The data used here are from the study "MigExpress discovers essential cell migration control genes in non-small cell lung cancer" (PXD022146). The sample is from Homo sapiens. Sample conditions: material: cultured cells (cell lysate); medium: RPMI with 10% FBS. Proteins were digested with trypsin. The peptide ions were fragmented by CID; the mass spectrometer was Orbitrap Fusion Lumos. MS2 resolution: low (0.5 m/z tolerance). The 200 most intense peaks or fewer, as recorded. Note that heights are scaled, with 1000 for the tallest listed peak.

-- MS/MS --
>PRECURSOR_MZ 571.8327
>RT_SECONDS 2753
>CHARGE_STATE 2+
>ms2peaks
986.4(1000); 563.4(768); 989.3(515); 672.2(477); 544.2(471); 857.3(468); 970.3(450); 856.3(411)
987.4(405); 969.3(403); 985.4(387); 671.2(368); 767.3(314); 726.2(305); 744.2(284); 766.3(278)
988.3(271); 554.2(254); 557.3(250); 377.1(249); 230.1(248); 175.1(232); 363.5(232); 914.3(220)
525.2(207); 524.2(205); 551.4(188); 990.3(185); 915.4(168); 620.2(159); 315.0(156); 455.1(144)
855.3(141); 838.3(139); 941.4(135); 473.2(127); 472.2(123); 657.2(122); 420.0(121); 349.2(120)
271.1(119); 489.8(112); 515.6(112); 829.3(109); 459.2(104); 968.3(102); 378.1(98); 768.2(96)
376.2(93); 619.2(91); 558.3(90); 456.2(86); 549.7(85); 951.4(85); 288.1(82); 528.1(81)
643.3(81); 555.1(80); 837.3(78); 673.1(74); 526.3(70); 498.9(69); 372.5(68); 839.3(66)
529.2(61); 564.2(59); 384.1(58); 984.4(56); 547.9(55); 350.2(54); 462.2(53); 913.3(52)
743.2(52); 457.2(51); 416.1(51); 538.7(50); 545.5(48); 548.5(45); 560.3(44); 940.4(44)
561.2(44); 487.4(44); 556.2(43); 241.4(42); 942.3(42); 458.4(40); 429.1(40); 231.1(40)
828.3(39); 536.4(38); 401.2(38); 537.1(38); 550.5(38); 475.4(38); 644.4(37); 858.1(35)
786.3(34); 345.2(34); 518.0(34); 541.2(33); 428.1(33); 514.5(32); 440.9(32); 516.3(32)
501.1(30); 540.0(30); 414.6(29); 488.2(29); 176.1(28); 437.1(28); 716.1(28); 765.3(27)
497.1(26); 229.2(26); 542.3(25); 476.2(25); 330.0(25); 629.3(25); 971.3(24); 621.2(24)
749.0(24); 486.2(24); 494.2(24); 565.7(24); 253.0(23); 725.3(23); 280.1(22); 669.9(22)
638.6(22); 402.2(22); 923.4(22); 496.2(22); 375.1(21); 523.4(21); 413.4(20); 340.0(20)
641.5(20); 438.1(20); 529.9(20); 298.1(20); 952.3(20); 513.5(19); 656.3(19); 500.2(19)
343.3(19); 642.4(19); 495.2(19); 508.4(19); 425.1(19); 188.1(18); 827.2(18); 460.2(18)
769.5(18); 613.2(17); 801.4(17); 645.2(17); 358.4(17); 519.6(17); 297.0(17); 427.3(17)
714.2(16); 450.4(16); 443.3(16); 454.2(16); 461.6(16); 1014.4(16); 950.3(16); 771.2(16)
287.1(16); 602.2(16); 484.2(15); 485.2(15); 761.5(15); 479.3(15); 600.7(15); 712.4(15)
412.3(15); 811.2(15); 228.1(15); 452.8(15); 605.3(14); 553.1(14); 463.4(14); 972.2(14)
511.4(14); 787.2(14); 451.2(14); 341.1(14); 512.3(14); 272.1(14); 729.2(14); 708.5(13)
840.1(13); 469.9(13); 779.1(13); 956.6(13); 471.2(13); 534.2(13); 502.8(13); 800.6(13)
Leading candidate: [TMT6plex]-FFFPSLR 98%
Modifications: a TMT 6/10/11-plex tag on the N-terminus
Molecular formula: C55[13C]4H84N11[15N]O11
Calculated mass: 1141.6487 Da
Explained intensity: 14%
Bond coverage: 6 of 6
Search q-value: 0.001
From protein: Melanoma-associated antigen 1 (MAGEA1, P43355)
Position in protein: 292-298
Fragment matches:
  671.2 b(3)
  766.3 y(6)
  377.1 b(1)
  175.1 y(1)
  524.2 b(2)
  455.1 y(4)-NH3
  855.3 b(5)
  472.2 y(4)
  349.2 a(1)
  271.1 y(2)-NH3
  968.3 b(6)
  619.2 y(5)
  288.1 y(2)
  643.3 a(3)
  496.2 a(2)
  375.1 y(3)